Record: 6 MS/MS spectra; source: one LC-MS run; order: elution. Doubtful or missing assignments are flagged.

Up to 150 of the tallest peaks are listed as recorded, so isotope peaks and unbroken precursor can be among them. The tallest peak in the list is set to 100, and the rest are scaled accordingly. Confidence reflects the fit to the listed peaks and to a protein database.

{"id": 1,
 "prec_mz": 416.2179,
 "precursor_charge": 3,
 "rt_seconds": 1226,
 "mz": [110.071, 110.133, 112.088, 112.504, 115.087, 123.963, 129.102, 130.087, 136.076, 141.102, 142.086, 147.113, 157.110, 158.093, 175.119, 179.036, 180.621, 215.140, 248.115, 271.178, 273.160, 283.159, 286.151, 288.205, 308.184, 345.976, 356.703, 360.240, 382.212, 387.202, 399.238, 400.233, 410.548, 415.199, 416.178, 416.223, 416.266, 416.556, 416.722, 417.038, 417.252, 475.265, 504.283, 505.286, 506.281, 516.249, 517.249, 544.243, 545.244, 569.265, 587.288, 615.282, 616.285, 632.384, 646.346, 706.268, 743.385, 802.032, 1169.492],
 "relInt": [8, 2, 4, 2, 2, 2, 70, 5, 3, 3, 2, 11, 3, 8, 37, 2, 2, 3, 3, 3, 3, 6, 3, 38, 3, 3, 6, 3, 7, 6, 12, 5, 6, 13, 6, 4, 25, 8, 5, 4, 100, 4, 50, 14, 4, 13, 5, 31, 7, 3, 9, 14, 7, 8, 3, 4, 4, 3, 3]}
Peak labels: 175.119: y1 +R, 288.205: y2 +L, 504.283: y4 +SE, 632.384: y5 +K, 286.151: b2 +RE, 544.243: b4 +EE, 615.282: b5 +A, 743.385: b6 +K, 157.110: y1-18, 158.093: y1-17, 271.178: y2-17, 399.238: y3-18, 308.184: y5-17(2+), 387.202: a3, 516.249: a4, 587.288: a5, 410.548: prec-17(3+), 416.223: prec(3+), 112.088: imm R-17, 505.286: y4 isotope, 517.249: a4 isotope, 545.244: b4 isotope, 616.285: b5 isotope
Proposed peptide: REEEAKSELR
P(correct): 0.99

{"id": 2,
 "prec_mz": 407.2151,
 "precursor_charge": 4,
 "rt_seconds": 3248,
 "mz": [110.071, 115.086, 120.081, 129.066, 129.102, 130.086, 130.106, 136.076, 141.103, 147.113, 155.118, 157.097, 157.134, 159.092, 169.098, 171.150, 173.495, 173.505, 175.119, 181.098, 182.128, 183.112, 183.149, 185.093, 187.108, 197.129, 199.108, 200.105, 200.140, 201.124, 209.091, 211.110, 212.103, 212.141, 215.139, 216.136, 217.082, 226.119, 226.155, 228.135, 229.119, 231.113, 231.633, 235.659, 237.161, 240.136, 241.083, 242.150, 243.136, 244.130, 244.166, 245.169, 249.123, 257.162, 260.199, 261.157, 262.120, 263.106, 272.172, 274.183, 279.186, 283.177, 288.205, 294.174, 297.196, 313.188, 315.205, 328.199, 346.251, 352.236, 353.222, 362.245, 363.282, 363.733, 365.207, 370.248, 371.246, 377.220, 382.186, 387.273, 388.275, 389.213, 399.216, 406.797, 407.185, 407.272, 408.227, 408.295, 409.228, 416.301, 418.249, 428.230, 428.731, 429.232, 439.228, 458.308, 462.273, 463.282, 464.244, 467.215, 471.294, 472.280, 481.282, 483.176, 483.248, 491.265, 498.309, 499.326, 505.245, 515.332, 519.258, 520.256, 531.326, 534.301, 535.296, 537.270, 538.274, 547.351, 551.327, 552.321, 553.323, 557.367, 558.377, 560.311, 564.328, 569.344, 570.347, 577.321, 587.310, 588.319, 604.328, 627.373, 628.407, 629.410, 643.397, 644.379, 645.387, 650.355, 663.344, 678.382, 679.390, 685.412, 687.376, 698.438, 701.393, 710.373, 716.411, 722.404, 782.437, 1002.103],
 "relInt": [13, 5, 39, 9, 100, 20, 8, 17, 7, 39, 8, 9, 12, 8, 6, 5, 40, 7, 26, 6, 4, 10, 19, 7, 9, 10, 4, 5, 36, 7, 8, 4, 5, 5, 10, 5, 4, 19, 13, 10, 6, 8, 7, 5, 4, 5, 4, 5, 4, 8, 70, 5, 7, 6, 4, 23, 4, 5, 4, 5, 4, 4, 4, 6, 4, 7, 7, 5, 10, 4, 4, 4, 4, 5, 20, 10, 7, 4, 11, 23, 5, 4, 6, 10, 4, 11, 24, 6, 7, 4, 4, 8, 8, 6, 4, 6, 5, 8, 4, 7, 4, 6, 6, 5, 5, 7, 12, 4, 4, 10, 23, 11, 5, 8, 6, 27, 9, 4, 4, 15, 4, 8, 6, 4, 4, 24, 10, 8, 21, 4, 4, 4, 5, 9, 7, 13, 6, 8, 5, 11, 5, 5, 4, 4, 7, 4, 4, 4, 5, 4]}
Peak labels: 147.113: y1 +K, 362.245: y3 +SK, 463.282: y4 +T, 577.321: y5 +N, 678.382: y6 +T, 216.136: b2 +KS, 315.205: b3 +V, 462.273: b4 +F, 129.102: y1-18, 130.086: y1-17, 560.311: y5-17, 199.108: b2-17, 297.196: b3-18, 120.081: imm F, 130.106: y1-18 isotope, 679.390: y6 isotope
Proposed peptide: KSVFDEELTNTSKK
P(correct): 0.90

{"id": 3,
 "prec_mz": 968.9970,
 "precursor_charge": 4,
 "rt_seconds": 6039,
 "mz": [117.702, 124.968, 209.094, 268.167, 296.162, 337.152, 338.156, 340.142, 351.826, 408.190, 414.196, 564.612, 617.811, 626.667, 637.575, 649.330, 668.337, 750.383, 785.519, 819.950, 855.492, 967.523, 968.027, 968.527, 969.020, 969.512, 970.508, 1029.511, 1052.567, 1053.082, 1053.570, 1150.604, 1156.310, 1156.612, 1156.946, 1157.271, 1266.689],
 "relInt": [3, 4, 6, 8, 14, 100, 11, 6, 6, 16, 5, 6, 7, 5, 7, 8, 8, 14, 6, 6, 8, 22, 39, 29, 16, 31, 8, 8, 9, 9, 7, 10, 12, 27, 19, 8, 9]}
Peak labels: 1266.689: y10, 1052.567: y19(2+), 209.094: b2 +[Gln->pyro-Glu]-QP, 337.152: b3 +Q, 408.190: b4 +A, 268.167: GLP internal, 296.162: PPT internal, 649.330: PPTPQQ internal, 338.156: b3 isotope
Proposed peptide: [Gln->pyro-Glu]-QPQAPPTPQQTPSTQAQGLPAQAQATPQHQQQLFLK
P(correct): 0.60

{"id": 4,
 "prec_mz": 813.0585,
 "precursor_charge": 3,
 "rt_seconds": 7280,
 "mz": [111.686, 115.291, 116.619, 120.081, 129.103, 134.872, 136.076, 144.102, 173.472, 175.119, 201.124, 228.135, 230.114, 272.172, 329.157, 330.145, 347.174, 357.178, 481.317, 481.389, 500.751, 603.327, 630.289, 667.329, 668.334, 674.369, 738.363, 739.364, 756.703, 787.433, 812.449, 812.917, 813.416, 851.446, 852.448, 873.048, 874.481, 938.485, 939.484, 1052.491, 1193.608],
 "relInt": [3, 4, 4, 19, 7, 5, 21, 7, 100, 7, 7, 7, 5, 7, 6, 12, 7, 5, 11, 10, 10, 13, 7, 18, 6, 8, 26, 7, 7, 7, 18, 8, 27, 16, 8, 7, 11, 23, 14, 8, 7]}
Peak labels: 175.119: y1 +R, 272.172: y2 +P, 667.329: y5 +TM[Oxidation]F, 738.363: y6 +A, 851.446: y7 +L, 938.485: y8 +S, 347.174: b3 +QFA, 603.327: y5-64, 674.369: y6-64, 874.481: y8-64, 329.157: b3-18, 330.145: b3-17, 630.289: b6-17, 120.081: imm F, 136.076: imm Y, 668.334: y5 isotope, 739.364: y6 isotope, 852.448: y7 isotope, 939.484: y8 isotope
Proposed peptide: QFAAQTVGNTYGNFSLATM[Oxidation]FPR
P(correct): 0.90

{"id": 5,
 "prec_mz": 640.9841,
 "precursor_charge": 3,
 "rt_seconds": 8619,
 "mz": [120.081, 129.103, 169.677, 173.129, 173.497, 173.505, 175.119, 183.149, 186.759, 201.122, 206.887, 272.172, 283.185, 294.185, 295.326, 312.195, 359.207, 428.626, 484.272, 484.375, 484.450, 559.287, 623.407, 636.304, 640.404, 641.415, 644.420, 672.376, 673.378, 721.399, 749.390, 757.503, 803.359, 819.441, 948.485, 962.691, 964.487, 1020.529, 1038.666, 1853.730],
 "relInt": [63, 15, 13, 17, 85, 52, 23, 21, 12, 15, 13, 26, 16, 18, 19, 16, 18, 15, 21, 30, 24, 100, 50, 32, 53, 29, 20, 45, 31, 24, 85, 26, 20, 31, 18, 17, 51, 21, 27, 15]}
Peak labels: 175.119: y1 +R, 272.172: y2 +P, 359.207: y3 +S, 559.287: y5 +AE, 672.376: y6 +I, 819.441: y7 +F, 948.485: y8 +E, 803.359: b8, 120.081: imm F, 673.378: y6 isotope
Proposed peptide: LTC[Carboxymethyl]EGAVAVAEFIAESPR
P(correct): 0.90

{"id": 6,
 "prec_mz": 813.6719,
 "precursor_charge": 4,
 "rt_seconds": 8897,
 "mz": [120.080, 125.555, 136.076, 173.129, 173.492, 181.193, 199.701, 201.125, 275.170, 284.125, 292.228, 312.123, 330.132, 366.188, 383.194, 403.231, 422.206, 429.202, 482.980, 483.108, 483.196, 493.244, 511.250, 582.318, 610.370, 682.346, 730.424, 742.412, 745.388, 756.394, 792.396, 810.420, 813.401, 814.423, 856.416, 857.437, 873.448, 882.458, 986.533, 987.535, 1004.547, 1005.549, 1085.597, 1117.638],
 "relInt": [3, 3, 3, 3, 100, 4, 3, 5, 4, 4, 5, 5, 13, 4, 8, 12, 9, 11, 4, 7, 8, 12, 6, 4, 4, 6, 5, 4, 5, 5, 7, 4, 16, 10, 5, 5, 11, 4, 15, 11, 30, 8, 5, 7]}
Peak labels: 275.170: y2 +QK, 403.231: y4 +GA, 745.388: y7 +ENV, 873.448: y8 +Q, 986.533: y9 +I, 1085.597: y10 +V, 330.132: b3 +EEA, 429.202: b4 +V, 856.416: y8-17, 312.123: b3-18, 987.535: y9 isotope
Proposed peptide: EEAVPEASPVTQAGASVITVETVIQENVGAQK
P(correct): 0.90

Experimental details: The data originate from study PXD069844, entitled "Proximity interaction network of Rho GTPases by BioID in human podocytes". The sample was sourced from Homo sapiens. The enzyme used for digestion was trypsin. These spectra were measured on Orbitrap Fusion.